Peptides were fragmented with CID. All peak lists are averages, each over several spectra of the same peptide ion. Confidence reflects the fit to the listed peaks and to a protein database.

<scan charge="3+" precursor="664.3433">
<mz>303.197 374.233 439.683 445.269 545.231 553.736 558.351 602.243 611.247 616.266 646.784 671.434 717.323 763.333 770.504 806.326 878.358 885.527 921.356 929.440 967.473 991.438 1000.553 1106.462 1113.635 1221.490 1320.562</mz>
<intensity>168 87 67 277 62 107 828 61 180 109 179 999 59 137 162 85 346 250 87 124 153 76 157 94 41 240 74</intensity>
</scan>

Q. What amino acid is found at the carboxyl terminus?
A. Lysine, written K.

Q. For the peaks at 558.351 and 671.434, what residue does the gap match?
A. Difference 113.083, in line with leucine or isoleucine (L/I) (residue mass 113.084).

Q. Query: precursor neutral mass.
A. That works out to 1990.008 Da: (m/z − 1.00728) × 3.

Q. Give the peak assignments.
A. 303.197: y3+, 374.233: y4+, 445.269: y5+, 558.351: y6+, 671.434: y7+, 770.504: y8+, 885.527: y9+, 1000.553: y10+, 1113.635: y11+, 545.231: b5+, 616.266: b6+, 763.333: b7+, 878.358: b8+, 439.683: b8++, 991.438: b9+, 1106.462: b10+, 553.736: b10++, 1221.490: b11+, 611.247: b11++, 1320.562: b12+, 717.323: b13++, 602.243: b11-H2O++

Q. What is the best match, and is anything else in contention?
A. GDKPM(+15.99)AFDLDDVILAAVGK, very strong, 99%

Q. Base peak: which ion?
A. m/z 671.434 is due to y7+, that is, the last 7 residues (ILAAVGK), charge 1+.

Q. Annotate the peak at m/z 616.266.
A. The peak at m/z 616.266 is assigned to b6+, which represents the first 6 residues (GDKPMA), charge 1+.